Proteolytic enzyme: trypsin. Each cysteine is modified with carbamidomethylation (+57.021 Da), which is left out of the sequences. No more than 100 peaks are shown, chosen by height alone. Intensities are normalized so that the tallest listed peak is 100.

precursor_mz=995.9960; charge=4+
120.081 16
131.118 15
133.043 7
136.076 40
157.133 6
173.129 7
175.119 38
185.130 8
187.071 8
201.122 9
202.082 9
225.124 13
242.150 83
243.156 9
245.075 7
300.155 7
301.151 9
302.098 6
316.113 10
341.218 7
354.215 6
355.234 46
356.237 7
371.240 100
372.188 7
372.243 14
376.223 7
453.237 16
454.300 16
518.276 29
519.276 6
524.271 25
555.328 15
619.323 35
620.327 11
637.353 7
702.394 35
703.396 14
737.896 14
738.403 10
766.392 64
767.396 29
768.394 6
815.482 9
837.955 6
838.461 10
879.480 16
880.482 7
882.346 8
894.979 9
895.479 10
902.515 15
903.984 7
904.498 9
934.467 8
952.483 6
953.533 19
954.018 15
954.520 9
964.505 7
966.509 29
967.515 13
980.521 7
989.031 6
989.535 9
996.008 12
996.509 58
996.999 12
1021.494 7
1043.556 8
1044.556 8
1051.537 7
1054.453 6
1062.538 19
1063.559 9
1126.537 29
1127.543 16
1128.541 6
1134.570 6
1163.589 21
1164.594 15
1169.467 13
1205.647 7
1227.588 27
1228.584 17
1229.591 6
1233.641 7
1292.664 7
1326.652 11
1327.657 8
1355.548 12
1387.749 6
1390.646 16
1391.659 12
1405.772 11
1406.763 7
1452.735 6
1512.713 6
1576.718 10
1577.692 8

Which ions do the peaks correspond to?
175.119 y1 +R, 371.240 y3 +PV, 518.276 y4 +M[+15.9949], 619.323 y5 +T, 766.392 y6 +F, 879.480 y7 +I, 966.509 y8 +S, 1126.537 y9 +C, 1227.588 y10 +T, 1390.646 y11 +Y, 1576.718 y13 +GE, 242.150 b2 +IQ, 355.234 b3 +L, 454.300 b4 +V, 1205.647 b11, 1405.772 b13 +SI, 903.984 b17++, 989.031 b19++ +VA, 354.215 y3-NH3, 555.328 y5-CH4SO, 702.394 y6-CH4SO, 815.482 y7-CH4SO, 902.515 y8-CH4SO, 1062.538 y9-CH4SO, 1163.589 y10-CH4SO, 1326.652 y11-CH4SO, 1512.713 y13-CH4SO, 225.124 b2-NH3, 1387.749 b13-H2O, 737.896 b14-H2O++, 837.955 b16-H2O++, 838.461 b16-NH3++, 894.979 b17-H2O++, 895.479 b17-NH3++, 980.521 b19-NH3++, 1327.657 p+++, 157.133 internal AL-CO, 173.129 internal LS-CO, 185.130 internal AL, 187.071 internal AD, 201.122 internal LS, 202.082 internal SN, 245.075 internal DE, 300.155 internal LAD, 301.151 internal SNV, 302.098 internal DEG, 316.113 internal ADE, 341.218 internal QLV, 372.188 internal SNVA, 120.081 imm F, 133.043 imm C(cam), 136.076 imm Y, 243.156 b2 isotope, 356.237 b3 isotope, 372.243 y3 isotope, 519.276 y4 isotope, 620.327 y5 isotope, 703.396 y6-CH4SO isotope, 738.403 b14-H2O++ isotope, 767.396 y6 isotope, 768.394 y6 2nd isotope, 880.482 y7 isotope, 967.515 y8 isotope, 989.535 b19++ isotope, 1127.543 y9 isotope, 1128.541 y9 2nd isotope, 1164.594 y10-CH4SO isotope, 1228.584 y10 isotope, 1229.591 y10 2nd isotope, 1391.659 y11 isotope

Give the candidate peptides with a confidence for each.
IQLVSSTPHELSISISNVALADEGEYTCSIFTM[+15.9949]PVR (99%)

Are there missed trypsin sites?
None.

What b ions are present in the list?
b2, b3, b4, b11, b13, b17 and b19.